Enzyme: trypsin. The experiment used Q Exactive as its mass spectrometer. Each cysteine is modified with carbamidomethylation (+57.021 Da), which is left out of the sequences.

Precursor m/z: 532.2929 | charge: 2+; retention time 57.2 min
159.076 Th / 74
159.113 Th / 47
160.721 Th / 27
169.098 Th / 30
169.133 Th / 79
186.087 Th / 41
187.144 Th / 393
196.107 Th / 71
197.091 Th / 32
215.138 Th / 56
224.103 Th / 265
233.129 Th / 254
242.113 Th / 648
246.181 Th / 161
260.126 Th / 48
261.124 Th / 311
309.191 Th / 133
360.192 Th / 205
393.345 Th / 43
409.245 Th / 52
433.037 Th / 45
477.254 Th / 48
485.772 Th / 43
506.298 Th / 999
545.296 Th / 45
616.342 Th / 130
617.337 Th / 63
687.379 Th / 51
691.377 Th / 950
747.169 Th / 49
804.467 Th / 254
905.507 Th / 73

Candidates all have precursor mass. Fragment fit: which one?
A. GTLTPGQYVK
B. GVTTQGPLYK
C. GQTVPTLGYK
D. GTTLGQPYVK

D, namely GTTLGQPYVK. b and y ions matched in the spectrum: 5 for A, 0 for B, 1 for C and 8 for D.

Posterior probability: 99%
Matched peaks: 159.076 [b2], 186.087 [internal-GQ], 187.144 [internal-TL-CO], 215.138 [internal-TL], 233.129 [internal-PY-CO], 242.113 [b3-H2O], 246.181 [y2], 260.126 [b3], 261.124 [internal-PY], 360.192 [internal-PYV], 409.245 [y3], 506.298 [y4], 691.377 [y6], 804.467 [y7], 905.507 [y8]